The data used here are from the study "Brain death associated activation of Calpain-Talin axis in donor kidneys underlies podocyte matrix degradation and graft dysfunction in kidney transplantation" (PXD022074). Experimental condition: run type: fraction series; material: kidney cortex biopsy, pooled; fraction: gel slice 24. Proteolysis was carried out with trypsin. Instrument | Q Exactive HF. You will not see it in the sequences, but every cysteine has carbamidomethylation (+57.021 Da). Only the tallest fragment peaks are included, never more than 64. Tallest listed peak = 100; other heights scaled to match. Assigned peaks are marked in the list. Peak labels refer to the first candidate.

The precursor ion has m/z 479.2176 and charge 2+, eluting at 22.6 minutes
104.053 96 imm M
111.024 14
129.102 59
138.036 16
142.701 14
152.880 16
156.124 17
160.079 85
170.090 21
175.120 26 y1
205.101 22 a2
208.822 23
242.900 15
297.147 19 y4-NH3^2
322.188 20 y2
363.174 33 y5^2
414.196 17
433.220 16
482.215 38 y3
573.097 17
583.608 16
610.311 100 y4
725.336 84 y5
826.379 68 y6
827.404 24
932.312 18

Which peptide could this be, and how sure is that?
MTDKCFR (near certain)

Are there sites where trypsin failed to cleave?
The missed-cleavage count is 1, with no cut after K4.

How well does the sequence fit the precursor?
Calculation gives m/z 479.2177, hence an error of -0.2 ppm.

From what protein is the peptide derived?
Mitochondrial import inner membrane translocase subunit Tim13 (TIMM13, Q9Y5L4), residues 42 to 48.